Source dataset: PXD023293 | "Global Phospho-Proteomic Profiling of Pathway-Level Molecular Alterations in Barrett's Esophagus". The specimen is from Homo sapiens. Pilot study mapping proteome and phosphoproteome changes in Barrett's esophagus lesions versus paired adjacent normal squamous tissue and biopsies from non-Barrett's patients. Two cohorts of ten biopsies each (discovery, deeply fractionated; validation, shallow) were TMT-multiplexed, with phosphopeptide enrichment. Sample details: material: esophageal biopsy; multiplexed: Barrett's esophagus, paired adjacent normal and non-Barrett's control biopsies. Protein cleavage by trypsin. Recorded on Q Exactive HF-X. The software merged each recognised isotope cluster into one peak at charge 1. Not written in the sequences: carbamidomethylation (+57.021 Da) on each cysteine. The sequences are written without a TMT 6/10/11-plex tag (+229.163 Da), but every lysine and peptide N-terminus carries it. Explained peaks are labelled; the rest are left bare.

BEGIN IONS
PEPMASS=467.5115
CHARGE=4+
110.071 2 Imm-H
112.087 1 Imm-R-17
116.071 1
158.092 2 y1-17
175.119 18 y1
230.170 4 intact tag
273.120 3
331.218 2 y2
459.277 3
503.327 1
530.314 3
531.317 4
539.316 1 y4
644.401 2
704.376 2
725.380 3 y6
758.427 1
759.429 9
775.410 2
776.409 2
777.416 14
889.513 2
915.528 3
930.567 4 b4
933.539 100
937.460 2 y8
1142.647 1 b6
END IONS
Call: VKEDPDGEHARR, very likely, 90%
Monoisotopic mass: 1866.0114 Da | Error: +3.0 ppm | Bonds covered: 5 of 11 | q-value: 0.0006 | Protein's organism: Homo sapiens | Observed mass: 1866.017 Da